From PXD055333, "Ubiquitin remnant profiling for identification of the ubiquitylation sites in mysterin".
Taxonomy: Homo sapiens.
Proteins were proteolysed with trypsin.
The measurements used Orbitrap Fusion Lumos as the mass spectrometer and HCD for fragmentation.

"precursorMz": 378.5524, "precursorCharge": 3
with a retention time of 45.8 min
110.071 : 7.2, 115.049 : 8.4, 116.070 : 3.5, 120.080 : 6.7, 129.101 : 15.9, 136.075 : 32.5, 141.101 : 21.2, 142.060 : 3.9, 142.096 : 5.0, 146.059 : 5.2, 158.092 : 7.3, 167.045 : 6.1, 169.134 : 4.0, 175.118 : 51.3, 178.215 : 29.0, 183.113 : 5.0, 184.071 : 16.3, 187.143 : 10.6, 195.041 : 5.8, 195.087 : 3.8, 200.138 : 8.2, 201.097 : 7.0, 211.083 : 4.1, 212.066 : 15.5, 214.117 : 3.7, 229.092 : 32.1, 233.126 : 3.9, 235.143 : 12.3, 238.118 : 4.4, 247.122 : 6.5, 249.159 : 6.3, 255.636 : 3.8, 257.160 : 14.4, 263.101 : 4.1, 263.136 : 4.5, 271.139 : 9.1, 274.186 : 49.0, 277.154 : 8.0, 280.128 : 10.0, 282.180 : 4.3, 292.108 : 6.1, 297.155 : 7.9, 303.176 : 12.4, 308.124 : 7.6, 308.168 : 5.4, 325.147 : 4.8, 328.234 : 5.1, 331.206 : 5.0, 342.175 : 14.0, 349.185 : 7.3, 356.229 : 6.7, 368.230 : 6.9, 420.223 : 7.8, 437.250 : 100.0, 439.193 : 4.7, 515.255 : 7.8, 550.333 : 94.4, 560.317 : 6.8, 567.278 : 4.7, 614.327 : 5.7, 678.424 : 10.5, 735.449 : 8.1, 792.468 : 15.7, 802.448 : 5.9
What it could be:
1. NNIK[GG]LYVR, secure
PTMs: a diglycine remnant of ubiquitin on K4
Chemical formula: C50H84N16O14
Calculated monoisotopic mass: 1132.6353 Da
Neutral mass: 1132.635 Da
Assignments: 175.118 = y1, 274.186 = y2, 437.250 = y3, 550.333 = y4, 792.468 = y5, 229.092 = b2, 342.175 = b3, 158.092 = y1-17, 257.160 = y2-17, 420.223 = y3-17, 211.083 = b2-18, 212.066 = b2-17, 325.147 = b3-17, 201.097 = a2, 235.143 = internal YV-28, 249.159 = internal LY-28, 263.136 = internal YV, 277.154 = internal LY, 328.234 = internal IK[GG]-28, 356.229 = internal IK[GG], 136.075 = Y immonium